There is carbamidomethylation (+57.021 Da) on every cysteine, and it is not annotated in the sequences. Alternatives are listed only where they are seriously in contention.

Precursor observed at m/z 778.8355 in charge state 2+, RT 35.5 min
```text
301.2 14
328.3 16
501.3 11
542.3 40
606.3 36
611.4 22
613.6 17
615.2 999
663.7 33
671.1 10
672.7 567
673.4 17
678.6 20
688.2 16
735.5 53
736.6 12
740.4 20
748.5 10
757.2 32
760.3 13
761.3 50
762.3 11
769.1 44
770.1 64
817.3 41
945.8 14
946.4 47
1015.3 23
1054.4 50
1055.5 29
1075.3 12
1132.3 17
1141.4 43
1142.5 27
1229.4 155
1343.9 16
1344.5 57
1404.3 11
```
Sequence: LVDPGEECDCGTAK(+6)
Assignment confidence: confident, 99%
Error: -1.6 ppm
Share of listed intensity explained: 79%
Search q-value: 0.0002
Protein: Disintegrin and metalloproteinase domain-containing protein 9 (Adam9, Q61072)
Species: Mus musculus
Measured neutral mass: 1555.656 Da
Stretches of unproven order: L1-V2, P4-E6, C8-D9, C10-K14
Peak annotations:
ion	m/z
y5	542.3
y7 +CD	817.3
y8 +E	946.4
y11 +PGE	1229.4
y11++	615.2
y12 +D	1344.5
y12++	672.7
b6	611.4
b7 +E	740.4
b9 +CD	1015.3
y11-H2O++	606.3
y12-H2O++	663.7
precursor-H2O++	770.1

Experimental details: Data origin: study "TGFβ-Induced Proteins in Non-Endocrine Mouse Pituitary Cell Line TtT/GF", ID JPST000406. Material from Mus musculus was analysed. Experimental condition: strain: TtT/GF; material: cultured cells; silac mix: vehicle (light) and SB431542 TGFβ receptor I inhibitor (heavy); fraction: fraction 1. Proteolysis: trypsin. The data come from LTQ Orbitrap. Fragment tolerance: 0.5 m/z.